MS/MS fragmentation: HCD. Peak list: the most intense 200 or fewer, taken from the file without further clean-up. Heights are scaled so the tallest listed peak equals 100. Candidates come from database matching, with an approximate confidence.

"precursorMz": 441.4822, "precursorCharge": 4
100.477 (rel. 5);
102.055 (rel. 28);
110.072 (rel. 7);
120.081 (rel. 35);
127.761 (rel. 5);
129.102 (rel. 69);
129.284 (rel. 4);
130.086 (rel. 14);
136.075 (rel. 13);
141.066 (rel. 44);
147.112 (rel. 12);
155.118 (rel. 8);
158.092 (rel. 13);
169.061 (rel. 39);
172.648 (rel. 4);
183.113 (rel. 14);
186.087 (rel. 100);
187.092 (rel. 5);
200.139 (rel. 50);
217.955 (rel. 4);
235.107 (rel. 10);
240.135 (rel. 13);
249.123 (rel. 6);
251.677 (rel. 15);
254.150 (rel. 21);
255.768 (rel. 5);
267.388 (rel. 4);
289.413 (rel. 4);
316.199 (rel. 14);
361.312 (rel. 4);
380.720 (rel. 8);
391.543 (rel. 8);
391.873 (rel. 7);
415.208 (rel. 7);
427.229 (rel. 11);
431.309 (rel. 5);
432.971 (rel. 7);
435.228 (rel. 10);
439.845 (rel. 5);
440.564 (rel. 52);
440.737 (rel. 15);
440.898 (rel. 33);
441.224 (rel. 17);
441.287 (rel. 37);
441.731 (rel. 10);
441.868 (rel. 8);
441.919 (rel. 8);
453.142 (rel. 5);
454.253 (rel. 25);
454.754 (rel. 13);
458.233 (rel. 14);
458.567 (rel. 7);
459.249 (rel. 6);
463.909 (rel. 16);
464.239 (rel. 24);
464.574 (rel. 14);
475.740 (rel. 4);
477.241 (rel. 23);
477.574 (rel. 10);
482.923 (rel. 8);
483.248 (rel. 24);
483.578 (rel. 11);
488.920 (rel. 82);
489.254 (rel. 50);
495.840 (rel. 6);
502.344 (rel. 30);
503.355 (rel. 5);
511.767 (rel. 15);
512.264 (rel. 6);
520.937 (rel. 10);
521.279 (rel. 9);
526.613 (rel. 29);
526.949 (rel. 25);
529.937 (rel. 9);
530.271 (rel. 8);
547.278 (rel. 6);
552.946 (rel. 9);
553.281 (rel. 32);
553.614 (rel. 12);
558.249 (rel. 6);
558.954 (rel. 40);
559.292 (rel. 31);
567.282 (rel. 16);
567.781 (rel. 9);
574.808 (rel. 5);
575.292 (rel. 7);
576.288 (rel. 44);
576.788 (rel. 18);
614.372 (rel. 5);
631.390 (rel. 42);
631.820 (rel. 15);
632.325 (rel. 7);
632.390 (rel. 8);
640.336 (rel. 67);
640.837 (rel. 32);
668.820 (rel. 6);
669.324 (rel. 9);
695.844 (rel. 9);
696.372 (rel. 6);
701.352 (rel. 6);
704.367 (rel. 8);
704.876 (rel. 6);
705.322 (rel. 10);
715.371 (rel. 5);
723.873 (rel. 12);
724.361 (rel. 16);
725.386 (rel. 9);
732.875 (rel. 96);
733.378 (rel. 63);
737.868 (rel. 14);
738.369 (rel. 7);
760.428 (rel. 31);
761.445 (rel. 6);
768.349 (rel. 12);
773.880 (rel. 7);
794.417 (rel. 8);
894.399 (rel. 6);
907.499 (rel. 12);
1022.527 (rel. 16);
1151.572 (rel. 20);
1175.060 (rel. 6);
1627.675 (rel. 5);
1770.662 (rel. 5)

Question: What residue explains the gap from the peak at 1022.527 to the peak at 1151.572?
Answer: The residue mass of glutamate (E) is 129.043, which matches the gap of 129.045.

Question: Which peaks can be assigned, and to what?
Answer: 186.087 is b2, 732.875 is y12²⁺, 488.920 is y12³⁺, 129.102 is y1-H2O, 640.336 is y10²⁺, 733.378 is y12²⁺ isotope, 489.254 is y12³⁺ isotope, 576.288 is y9²⁺, 631.390 is y5, 169.061 is b2-NH3, 120.081 is imm(F), 640.837 is y10²⁺ isotope, 760.428 is y6, 502.344 is y4, 526.613 is y13³⁺, 102.055 is imm(E), 454.253 is y7²⁺, 526.949 is y13³⁺ isotope, 254.150 is y6³⁺, 1151.572 is y9, 576.788 is y9²⁺ isotope, 567.282 is y9-H2O²⁺, 724.361 is b7-NH3, 1022.527 is y8, 631.820 is y10-NH3²⁺, 251.677 is y4²⁺, 511.767 is y8²⁺, 130.086 is y1-NH3, 316.199 is y5²⁺, 454.754 is y7²⁺ isotope, 158.092 is a2, 723.873 is y12-H2O²⁺, 907.499 is y7, 147.112 is y1, 427.229 is y10³⁺, 567.781 is y9-H2O²⁺ isotope, 704.367 is y11²⁺, 380.720 is y6²⁺, 632.390 is y5 isotope, 632.325 is y10-NH3²⁺ isotope, 512.264 is y8²⁺ isotope, 558.249 is b10-NH3²⁺, 431.309 is y3, 187.092 is b2 isotope

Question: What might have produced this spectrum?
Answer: ANIGQKEDFEEARKK - 0.99